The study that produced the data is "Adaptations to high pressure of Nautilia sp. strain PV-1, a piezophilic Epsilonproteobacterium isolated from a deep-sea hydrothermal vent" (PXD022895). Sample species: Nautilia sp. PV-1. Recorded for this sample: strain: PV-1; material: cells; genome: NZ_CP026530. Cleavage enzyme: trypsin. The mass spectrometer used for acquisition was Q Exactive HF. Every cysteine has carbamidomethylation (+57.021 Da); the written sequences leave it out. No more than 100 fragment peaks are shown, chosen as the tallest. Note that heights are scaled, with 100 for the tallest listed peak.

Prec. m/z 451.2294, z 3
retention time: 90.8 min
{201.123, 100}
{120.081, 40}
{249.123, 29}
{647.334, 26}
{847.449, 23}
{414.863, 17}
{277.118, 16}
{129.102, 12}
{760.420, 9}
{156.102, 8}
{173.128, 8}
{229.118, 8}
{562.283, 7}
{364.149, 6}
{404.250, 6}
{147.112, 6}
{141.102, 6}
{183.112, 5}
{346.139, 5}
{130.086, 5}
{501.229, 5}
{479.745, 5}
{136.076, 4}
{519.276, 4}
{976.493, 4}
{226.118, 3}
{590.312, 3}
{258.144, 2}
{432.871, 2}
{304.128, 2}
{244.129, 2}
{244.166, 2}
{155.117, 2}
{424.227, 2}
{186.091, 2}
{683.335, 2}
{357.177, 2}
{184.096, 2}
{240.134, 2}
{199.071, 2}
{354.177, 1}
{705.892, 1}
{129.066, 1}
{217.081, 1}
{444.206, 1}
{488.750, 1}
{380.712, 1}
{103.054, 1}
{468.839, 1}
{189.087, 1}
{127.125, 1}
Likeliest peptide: DIFESLGADKEK [secure, 99%]
Modified residues: none; Error: -0.3 ppm; Bonds covered: 9 of 11; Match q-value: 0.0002; Protein: Sodium/proline symporter (NAMH_0994, B9L9T6); Measured neutral mass: 1350.666 Da; Order not shown by the fragments: D1-I2, K10-E11
Fragment assignments:
147.112,y1
404.250,y3
519.276,y4
590.312,y5
647.334,y6
760.420,y7
380.712,y7++
847.449,y8
424.227,y8++
976.493,y9
488.750,y9++
562.283,y10++
229.118,b2
129.102,y1-H2O
130.086,y1-NH3
258.144,y2-H2O
479.745,y9-H2O++
201.123,a2
129.066,int. GA
189.087,int. ES-CO
199.071,int. ES-H2O
217.081,int. ES
244.129,int. DK
249.123,int. FE-CO
277.118,int. FE
346.139,int. FES-H2O
357.177,int. LGAD
364.149,int. FES
444.206,int. ADKE
120.081,imm F